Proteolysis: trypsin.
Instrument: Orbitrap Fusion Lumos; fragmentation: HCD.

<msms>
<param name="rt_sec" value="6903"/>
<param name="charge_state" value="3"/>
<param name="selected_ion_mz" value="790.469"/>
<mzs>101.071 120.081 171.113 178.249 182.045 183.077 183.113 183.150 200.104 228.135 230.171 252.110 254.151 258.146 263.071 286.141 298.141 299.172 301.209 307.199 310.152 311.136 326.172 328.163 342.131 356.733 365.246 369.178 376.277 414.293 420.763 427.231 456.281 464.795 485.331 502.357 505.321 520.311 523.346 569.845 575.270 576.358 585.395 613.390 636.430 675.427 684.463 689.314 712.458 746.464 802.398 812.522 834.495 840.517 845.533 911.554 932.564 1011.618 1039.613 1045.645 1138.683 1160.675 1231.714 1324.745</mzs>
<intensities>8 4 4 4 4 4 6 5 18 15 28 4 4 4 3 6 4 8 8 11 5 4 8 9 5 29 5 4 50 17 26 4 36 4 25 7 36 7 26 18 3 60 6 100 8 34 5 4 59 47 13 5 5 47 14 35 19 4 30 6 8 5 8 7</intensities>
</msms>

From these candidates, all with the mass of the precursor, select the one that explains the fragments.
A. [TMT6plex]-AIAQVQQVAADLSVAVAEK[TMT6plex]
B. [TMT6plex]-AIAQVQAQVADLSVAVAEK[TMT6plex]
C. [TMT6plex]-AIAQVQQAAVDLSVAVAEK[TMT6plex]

[TMT6plex]-AIAQVQAQVADLSVAVAEK[TMT6plex], choice B.

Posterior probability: 99%
Fragment ions: Imm-Q 101.071, int. VA 171.113, int. AQ 200.104, int. QV 228.135, tag ion 230.171, int. SVA 258.146, int. VAD 286.141, int. AQV 299.172, b1 301.209, int. QAQ 328.163, y1 376.277, b2 414.293, int. AQVQ 427.231, b3 485.331, y2 505.321, y3 576.358, a4 585.395, b4 613.390, y4 675.427, a5 684.463, b5 712.458, y5 746.464, a6 812.522, b6 840.517, y6 845.533, b7 911.554, y7 932.564, a8 1011.618, b8 1039.613, y8 1045.645, b9 1138.683, y9 1160.675, y10 1231.714, b11 1324.745